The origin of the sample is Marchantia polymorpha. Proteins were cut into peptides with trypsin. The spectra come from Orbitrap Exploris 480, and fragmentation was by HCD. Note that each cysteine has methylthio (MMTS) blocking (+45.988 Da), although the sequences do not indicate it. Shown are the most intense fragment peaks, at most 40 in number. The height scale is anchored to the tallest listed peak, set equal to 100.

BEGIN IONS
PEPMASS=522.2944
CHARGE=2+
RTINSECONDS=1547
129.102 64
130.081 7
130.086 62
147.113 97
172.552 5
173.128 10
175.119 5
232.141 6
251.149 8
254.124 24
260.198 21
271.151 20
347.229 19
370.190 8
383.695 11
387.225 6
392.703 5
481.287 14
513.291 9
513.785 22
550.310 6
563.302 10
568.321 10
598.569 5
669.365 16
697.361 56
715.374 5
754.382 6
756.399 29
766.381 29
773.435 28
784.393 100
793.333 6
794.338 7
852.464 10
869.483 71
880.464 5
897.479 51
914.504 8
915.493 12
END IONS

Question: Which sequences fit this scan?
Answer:
1) NRPISESLK [99%]

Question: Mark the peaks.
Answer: y1 (147.113) | y2 (260.198) | y3 (347.229) | y5 (563.302) | y7 (773.435) | y7^2 (387.225) | b2 (271.151) | b4 (481.287) | b5 (568.321) | b6 (697.361) | b7 (784.393) | b7^2 (392.703) | b8 (897.479) | y1-18 (129.102) | y1-17 (130.086) | b2-17 (254.124) | b4-18^2 (232.141) | b5-18 (550.310) | b7-18 (766.381) | b7-18^2 (383.695) | a6 (669.365) | a7 (756.399) | a8 (869.483) | precursor-18^2 (513.291) | precursor-17^2 (513.785)

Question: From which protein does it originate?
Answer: glutamine--tRNA ligase (AXG93_1615s1570, A0A176VVR5), residues 401 to 409; number of other genes with the same peptide: 1.

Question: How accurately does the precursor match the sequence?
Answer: The error is -2.7 ppm relative to the theoretical m/z of 522.2958.

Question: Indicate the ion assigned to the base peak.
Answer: The ion b7 gives the peak at m/z 784.393; it corresponds to the first 7 residues (NRPISES), charge 1+.